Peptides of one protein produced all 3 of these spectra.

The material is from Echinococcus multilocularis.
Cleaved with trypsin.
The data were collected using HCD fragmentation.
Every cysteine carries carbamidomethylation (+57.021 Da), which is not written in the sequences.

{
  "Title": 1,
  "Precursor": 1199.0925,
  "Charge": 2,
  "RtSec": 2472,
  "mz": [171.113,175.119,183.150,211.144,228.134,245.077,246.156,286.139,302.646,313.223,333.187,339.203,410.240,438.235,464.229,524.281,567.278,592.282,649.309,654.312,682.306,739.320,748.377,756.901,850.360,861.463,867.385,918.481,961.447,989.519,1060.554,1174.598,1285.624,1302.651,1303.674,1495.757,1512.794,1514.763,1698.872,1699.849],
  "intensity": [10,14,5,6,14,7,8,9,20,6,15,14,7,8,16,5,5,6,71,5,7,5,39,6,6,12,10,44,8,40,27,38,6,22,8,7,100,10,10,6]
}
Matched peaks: {"175.119": "y1 +R", "246.156": "y2 +A", "333.187": "y3 +S", "464.229": "y4 +M", "592.282": "y5 +Q", "649.309": "y6 +G", "748.377": "y7 +V", "861.463": "y8 +L", "918.481": "y9 +G", "989.519": "y10 +A", "1060.554": "y11 +A", "1174.598": "y12 +N", "1302.651": "y13 +Q", "1512.794": "y15 +PL", "756.901": "y15++", "1698.872": "y17 +GE", "171.113": "b2 +GL", "228.134": "b3 +G", "1285.624": "y13-NH3", "1495.757": "y15-NH3", "438.235": "b5-H2O", "567.278": "b6-H2O", "682.306": "b7-NH3", "739.320": "b8-NH3", "867.385": "b9-H2O", "183.150": "int PL-CO", "211.144": "int PL", "245.077": "int DE", "286.139": "int GLD", "339.203": "int PLQ", "524.281": "int PLQNA"}
Peptide: GLGLDENGEPLQNAAGLVGQMSAR, confident

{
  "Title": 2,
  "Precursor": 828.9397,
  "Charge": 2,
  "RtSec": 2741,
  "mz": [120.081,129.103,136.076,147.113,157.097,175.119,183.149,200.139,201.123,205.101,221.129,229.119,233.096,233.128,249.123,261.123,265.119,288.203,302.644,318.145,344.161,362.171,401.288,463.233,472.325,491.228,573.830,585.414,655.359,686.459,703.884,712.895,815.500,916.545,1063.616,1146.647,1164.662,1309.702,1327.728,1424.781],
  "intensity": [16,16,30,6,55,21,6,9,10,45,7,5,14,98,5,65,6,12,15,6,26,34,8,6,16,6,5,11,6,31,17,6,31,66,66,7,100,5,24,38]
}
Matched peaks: {"175.119": "y1 +R", "288.203": "y2 +L", "401.288": "y3 +I", "472.325": "y4 +A", "585.414": "y5 +L", "686.459": "y6 +T", "815.500": "y7 +E", "916.545": "y8 +T", "1063.616": "y9 +F", "1164.662": "y10 +T", "1327.728": "y11 +Y", "1424.781": "y12 +P", "712.895": "y12++", "233.096": "b2 +TM", "1146.647": "y10-H2O", "573.830": "y10-H2O++", "655.359": "y11-H2O++", "703.884": "y12-H2O++", "205.101": "a2", "221.129": "int TF-CO", "233.128": "int PY-CO", "249.123": "int TF", "261.123": "int PY", "265.119": "int YT", "344.161": "int PYT-H2O", "362.171": "int PYT", "120.081": "imm F", "136.076": "imm Y"}
Peptide: TMPYTFTETLAILR, confident

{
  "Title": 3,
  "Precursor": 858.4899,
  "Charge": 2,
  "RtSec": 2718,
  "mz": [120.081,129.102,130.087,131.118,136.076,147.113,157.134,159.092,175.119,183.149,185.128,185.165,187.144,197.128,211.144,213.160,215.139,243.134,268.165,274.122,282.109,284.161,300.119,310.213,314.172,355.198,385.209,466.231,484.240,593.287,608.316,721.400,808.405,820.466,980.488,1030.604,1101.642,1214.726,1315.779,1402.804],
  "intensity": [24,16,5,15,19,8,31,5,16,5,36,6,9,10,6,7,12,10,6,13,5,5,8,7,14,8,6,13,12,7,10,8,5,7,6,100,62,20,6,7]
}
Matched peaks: {"175.119": "y1 +R", "608.316": "y5", "721.400": "y6 +I", "820.466": "y7 +V", "1030.604": "y9 +PI", "1101.642": "y10 +A", "1214.726": "y11 +I", "1315.779": "y12 +T", "1402.804": "y13 +S", "185.128": "b2 +AL", "314.172": "b3 +E", "484.240": "b5-H2O", "157.134": "a2", "183.149": "int PI-CO", "185.165": "int IV-CO", "187.144": "int TI-CO", "197.128": "int TI-H2O", "211.144": "int PI", "213.160": "int IV", "215.139": "int TI", "243.134": "int LE", "310.213": "int PIV", "120.081": "imm F"}
Peptide: ALESTIAPIVIFATNR, confident

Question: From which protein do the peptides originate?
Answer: RuvB-like helicase (EmuJ_000851100, A0A068YF01).

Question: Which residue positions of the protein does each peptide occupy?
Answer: GLGLDENGEPLQNAAGLVGQMSAR (23-46), ALESTIAPIVIFATNR (318-333), TMPYTFTETLAILR (363-376).

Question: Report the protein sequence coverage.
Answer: Coverage by residue: 54 of 456 (12%).